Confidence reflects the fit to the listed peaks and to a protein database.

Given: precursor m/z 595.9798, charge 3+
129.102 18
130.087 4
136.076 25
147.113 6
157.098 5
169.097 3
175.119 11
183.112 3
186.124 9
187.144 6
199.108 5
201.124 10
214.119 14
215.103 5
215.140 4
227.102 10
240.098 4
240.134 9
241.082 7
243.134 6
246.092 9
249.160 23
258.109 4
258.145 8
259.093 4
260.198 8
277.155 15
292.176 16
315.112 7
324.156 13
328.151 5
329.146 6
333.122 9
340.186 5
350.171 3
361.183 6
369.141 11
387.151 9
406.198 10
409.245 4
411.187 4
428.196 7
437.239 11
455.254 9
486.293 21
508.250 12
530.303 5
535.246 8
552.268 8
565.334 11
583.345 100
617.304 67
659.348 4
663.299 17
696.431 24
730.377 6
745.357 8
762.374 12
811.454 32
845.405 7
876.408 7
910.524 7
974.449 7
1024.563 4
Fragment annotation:
- y1-H2O, 129.102
- y1-NH3, 130.087
- immonium Y, 136.076
- y1, 147.113
- int(VN-CO), 186.124
- int(PE-CO), 199.108
- int(VN), 214.119
- int(VD), 215.103
- int(LE-CO), 215.140
- int(PE), 227.102
- int(EQ-H2O), 240.098
- int(EE-H2O), 241.082
- int(LE), 243.134
- a2, 249.160
- int(EQ), 258.109
- int(EE), 259.093
- y2, 260.198
- b2, 277.155
- y5(2+), 292.176
- int(PPE), 324.156
- int(NVD), 329.146
- int(PEI), 340.186
- int(EEQ-H2O), 369.141
- int(EEQ), 387.151
- b3, 406.198
- int(LPPE), 437.239
- y4, 486.293
- b4, 535.246
- y5-H2O, 565.334
- y5, 583.345
- b5, 663.299
- y6, 696.431
- b6, 762.374
- y7, 811.454
- b7, 876.408
- y8, 910.524
- y9, 1024.563
Top candidate: YLEEQVNVDLPPEIK [99%]
Mods: none | Calculated monoisotopic mass: 1784.9196 Da | Precursor error: -1.2 ppm | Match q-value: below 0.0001 | Protein match: Phosphoenolpyruvate carboxykinase, cytosolic [GTP] (PCK1, Q8HYZ4) | Order taken from the database: Y1-L2, P12-E13
Probably co-isolated: GVTLPETIEDAENLQR/3 at m/z 595.64, with b2 157.098, y1 175.119, b3 258.145, y4 530.303, y5 659.348, y8 974.449

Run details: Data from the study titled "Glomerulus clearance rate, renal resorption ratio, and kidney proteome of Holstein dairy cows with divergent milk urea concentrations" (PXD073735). Taxonomy: Bos taurus. Recorded for this sample: strain: German Holstein; material: kidney cortex and medulla; medium: total mixed ration, 15% crude protein. The proteins had been digested by trypsin. Instrument: Q Exactive HF.